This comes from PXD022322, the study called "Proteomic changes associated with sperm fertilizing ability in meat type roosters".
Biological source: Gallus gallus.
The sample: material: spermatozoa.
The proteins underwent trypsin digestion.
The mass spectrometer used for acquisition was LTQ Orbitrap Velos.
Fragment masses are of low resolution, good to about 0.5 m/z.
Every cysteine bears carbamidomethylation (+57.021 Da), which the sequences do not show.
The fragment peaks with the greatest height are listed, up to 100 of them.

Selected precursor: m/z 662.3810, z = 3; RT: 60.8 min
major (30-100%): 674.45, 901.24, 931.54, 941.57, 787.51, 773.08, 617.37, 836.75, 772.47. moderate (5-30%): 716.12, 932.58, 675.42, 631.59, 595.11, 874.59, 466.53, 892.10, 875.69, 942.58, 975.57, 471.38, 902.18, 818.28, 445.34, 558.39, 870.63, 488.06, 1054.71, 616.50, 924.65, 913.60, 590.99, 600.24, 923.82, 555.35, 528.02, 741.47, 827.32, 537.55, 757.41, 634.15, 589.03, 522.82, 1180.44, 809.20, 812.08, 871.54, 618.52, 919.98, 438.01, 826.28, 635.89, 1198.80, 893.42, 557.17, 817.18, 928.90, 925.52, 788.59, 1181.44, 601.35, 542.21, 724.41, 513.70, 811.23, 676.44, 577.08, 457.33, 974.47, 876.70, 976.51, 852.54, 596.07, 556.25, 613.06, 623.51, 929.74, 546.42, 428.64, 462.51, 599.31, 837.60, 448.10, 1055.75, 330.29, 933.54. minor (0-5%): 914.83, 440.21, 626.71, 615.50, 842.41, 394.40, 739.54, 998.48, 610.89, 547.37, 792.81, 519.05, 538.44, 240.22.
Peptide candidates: {"AIEKLSVEALGSLGGDLKGK": "confident"}
Modifications: none; Molecular formula: C87H153N23O29; Precursor error: +0.4 ppm; Matched intensity: 56%; Protein match: Creatine kinase B-type (CKB, P05122); Organism: Gallus gallus
Fragment matches: y4 (445.34) | y6 (617.37) | y7 (674.45) | y8 (787.51) | y9 (874.59) | y9(2+) (438.01) | y10 (931.54) | y10(2+) (466.53) | y11(2+) (522.82) | y12(2+) (558.39) | y15(2+) (716.12) | y16(2+) (772.47) | y17(2+) (836.75) | y18(2+) (901.24) | b5 (555.35) | b7 (741.47) | b8 (870.63) | b9 (941.57) | b9(2+) (471.38) | b10 (1054.71) | b10(2+) (528.02) | b12 (1198.80) | b19(2+) (919.98) | b7-NH3 (724.41) | b8-H2O (852.54) | b12-H2O(2+) (590.99) | b5 iso1 (556.25) | y6 iso1 (618.52) | y7 iso1 (675.42) | y8 iso1 (788.59) | b8 iso1 (871.54) | y10 iso1 (932.58) | b9 iso1 (942.58) | b10 iso1 (1055.75)